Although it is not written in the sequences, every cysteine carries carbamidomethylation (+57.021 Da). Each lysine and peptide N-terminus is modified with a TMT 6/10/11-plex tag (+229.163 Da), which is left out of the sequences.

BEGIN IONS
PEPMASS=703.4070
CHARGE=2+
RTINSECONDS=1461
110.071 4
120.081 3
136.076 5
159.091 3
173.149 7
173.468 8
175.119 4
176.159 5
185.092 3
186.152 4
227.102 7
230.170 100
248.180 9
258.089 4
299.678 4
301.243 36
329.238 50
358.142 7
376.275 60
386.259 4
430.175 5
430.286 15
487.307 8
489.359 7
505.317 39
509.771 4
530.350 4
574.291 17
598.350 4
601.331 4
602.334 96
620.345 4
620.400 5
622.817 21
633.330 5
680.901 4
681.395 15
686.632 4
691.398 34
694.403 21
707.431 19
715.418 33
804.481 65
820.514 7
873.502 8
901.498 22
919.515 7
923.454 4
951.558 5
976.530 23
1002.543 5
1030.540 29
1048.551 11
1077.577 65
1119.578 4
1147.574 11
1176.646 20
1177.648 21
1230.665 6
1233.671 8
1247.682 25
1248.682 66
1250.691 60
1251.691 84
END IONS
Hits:
1. VTGDLWEK (prob. 99%)
Error: -1.7 ppm
Intensity explained: 57%
Protein: DNA-directed RNA polymerases I, II, and III subunit RPABC5 (CTHT_0058280, G0SCS7)
Location: 13-20
Precursor neutral mass: 1404.799 Da
Peak assignments:
159.091 → Imm-W
230.170 → tag ion
301.243 → a1
329.238 → b1
376.275 → y1
430.286 → b2
487.307 → b3
505.317 → y2
602.334 → b4
691.398 → y3
694.403 → p-H2O++
715.418 → b5
804.481 → y4
873.502 → a6
901.498 → b6
919.515 → y5
976.530 → y6
1002.543 → a7
1030.540 → b7
1077.577 → y7

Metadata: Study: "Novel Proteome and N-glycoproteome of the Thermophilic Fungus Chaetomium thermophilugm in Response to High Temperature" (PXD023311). Source species: Thermochaetoides thermophila. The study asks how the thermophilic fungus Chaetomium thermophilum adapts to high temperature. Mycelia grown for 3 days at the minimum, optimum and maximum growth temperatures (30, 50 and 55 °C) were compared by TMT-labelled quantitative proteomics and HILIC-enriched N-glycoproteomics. Experimental condition: strain: CGMCC 3.17990; material: mycelium; medium: CCM medium; time: 3 days growth; temperature: 30, 50 and 55 °C mixed in one TMT set; fraction: 1. Proteins were digested with trypsin. Instrument: Q Exactive Plus; fragmentation: HCD.